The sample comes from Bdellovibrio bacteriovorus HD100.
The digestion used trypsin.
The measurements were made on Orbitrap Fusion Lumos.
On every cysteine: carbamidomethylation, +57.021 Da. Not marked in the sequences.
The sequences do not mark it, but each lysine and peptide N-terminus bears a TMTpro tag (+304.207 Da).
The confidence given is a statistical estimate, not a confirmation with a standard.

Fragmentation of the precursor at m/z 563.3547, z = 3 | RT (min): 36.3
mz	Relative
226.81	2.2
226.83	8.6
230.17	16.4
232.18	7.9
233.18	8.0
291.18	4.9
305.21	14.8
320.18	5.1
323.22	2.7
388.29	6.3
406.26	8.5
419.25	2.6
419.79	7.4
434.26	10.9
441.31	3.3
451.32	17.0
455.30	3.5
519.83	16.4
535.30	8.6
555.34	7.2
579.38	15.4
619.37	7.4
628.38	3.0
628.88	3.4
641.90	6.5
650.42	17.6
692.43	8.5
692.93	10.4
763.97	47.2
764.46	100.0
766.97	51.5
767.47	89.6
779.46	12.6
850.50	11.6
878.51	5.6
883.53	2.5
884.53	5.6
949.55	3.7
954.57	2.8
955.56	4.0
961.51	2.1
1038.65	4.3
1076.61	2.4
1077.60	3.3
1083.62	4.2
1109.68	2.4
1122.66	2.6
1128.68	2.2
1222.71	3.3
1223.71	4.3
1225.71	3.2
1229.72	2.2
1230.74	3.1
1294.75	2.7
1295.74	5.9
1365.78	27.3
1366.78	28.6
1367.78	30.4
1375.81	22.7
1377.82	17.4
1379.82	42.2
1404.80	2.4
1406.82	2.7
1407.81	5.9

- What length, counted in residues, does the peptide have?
  Residue count: 8.

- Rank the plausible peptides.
  TKAEAGAK (almost certain)

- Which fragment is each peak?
  305.21 [intact tag] | 406.26 [b1] | 419.79 [b2^2] | 451.32 [y1] | 455.30 [b3^2] | 519.83 [b4^2] | 555.34 [b5^2] | 579.38 [y3] | 619.37 [b7^2] | 641.90 [y7^2] | 650.42 [y4] | 779.46 [y5] | 850.50 [y6] | 1038.65 [b4] | 1109.68 [b5]

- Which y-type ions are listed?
  y1, y3, y4, y5, y6 and y7.